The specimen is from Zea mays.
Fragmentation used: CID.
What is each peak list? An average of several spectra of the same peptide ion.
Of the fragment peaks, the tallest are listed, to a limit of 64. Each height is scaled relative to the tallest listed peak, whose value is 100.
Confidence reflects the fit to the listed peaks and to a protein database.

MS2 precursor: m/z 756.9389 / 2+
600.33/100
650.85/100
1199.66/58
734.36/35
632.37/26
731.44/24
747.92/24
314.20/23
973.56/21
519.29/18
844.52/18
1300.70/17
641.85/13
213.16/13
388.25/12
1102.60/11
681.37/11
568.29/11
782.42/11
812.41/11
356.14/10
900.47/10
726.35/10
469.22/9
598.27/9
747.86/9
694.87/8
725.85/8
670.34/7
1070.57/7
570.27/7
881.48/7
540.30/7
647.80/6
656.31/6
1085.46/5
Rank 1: LVTPEELVLMLQK
Posterior probability: 99%
Mods: none | Formula: C69H121N15O20S | Explained intensity: 80% | Backbone bonds with an ion: 9 of 12 | Residues whose order the peaks leave open: L1-V2, L11-K13
What each peak is: 388.25 [y3+]; 519.29 [y4+]; 632.37 [y5+]; 731.44 [y6+]; 844.52 [y7+]; 973.56 [y8+]; 1102.60 [y9+]; 1199.66 [y10+]; 600.33 [y10++]; 1300.70 [y11+]; 650.85 [y11++]; 213.16 [b2+]; 314.20 [b3+]; 540.30 [b5+]; 782.42 [b7+]; 881.48 [b8+]; 641.85 [y11-H2O++]; 747.92 [p-H2O++]; 356.14 [internal PEE]; 469.22 [internal PEEL]; 568.29 [internal PEELV]; 681.37 [internal PEELVL]